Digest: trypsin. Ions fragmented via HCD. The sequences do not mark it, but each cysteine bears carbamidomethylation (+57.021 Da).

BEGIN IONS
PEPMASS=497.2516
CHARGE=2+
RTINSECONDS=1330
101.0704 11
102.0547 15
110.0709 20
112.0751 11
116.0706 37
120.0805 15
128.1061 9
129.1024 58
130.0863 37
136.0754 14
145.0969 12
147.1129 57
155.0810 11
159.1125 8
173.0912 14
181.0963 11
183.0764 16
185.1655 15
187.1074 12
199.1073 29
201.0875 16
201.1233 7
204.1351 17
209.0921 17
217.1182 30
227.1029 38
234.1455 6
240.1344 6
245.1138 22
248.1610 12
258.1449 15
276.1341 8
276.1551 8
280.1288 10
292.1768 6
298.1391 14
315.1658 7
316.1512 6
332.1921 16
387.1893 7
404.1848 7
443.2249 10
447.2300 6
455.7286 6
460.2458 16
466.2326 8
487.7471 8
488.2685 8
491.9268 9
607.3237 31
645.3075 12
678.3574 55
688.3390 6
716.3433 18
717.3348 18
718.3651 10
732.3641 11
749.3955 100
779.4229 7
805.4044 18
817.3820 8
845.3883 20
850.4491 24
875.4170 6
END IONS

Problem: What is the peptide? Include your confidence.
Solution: (+42.01)-TTAAFQQGK - 0.99

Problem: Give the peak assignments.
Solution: 101.07 (immonium Q), 116.07 (a1+), 120.08 (immonium F), 129.10 (y1-H2O+), 130.09 (y1-NH3+), 145.10 (internal TA-CO), 147.11 (y1+), 155.08 (internal TA-H2O), 173.09 (internal TA), 187.11 (y2-NH3+), 204.14 (y2+), 217.12 (a2+), 227.10 (b2-H2O+), 245.11 (b2+), 276.13 (internal FQ), 298.14 (b3-H2O+), 315.17 (y3-NH3+), 316.15 (b3+), 332.19 (y3+), 387.19 (b4+), 443.22 (y4-NH3+), 607.32 (y5+), 678.36 (y6+), 732.36 (y7-NH3+), 749.40 (y7+), 850.45 (y8+)

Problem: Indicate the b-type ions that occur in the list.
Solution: b2, b3 and b4.